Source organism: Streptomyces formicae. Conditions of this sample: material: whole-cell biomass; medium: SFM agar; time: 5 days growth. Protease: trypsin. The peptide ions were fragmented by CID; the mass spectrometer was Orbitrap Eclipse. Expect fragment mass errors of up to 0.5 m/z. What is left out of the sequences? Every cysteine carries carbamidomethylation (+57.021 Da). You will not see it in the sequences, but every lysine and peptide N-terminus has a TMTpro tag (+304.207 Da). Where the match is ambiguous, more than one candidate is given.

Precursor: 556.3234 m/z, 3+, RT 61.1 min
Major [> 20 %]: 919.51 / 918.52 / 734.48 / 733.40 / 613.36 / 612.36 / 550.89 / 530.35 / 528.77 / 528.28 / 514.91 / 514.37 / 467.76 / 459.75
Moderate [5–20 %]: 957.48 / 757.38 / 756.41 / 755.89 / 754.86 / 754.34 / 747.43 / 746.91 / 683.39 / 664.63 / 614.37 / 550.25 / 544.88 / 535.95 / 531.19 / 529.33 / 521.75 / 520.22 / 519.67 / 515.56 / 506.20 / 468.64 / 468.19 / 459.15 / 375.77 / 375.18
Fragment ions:
375.18,y6^2+
459.75,b6^2+
467.76,y8^2+
528.28,b7^2+
612.36,y5
733.40,b4
734.48,b4 isotope
746.91,b11^2+
918.52,b6
919.51,b6 isotope
Peptide candidates:
1) ILSDANHPLVQR, probability 99%
PTMs: only the fixed ones | Molecular formula: C67[13C]7H124N20[15N]2O21 | Share of listed intensity explained: 41% | Source protein: Succinate--CoA ligase [ADP-forming] subunit beta (sucC, A0A291QEH8) | Residues: 363-374 | Order not shown by the fragments: I1-D4, A5-N6, P8-Q11